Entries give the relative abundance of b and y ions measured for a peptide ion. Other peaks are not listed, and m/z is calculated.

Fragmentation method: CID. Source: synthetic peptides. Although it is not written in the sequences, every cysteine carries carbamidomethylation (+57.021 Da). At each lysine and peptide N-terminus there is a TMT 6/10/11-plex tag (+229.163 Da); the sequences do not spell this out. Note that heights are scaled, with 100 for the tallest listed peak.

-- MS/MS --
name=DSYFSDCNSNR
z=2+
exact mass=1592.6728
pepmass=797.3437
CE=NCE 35
345.197 19 <b1>; 376.194 2 <y3>; 432.229 11 <b2>; 490.237 3 <y4>; 595.292 19 <b3>
650.267 96 <y5>; 742.361 24 <b4>; 765.294 13 <y6>; 829.393 10 <b5>; 852.326 14 <y7>
944.420 100 <b6>; 999.395 15 <y8>; 1104.451 7 <b7>; 1162.458 8 <y9>; 1218.494 7 <b8>
1249.490 26 <y10>; 1305.526 3 <b9>; 1419.568 8 <b10>

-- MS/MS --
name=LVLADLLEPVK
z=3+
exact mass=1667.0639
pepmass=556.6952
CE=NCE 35
238.176 2 <y2^2+>; 286.702 69 <y3^2+>; 343.254 6 <b1>; 351.223 12 <y4^2+>; 376.276 32 <y1>
407.765 2 <y5^2+>; 442.323 35 <b2>; 464.307 1 <y6^2+>; 475.344 11 <y2>; 521.821 1 <y7^2+>
572.397 100 <y3>; 626.444 2 <b4>; 701.440 12 <y4>; 741.471 6 <b5>; 854.555 26 <b6>
967.639 9 <b7>; 1096.682 22 <b8>

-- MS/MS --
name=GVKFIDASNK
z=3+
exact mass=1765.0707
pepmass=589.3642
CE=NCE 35
287.192 2 <b1>; 372.263 5 <b3^2+>; 376.276 4 <y1>; 386.260 2 <b2>; 445.797 13 <b4^2+>
490.319 5 <y2>; 502.339 13 <b5^2+>; 559.852 100 <b6^2+>; 577.351 8 <y3>; 595.371 5 <b7^2+>
638.887 4 <b8^2+>; 648.388 57 <y4>; 690.916 4 <y8^2+>; 695.908 10 <b9^2+>; 740.450 2 <y9^2+>
763.415 16 <y5>; 876.499 3 <y6>; 890.586 1 <b4>; 1023.567 2 <y7>; 1118.697 3 <b6>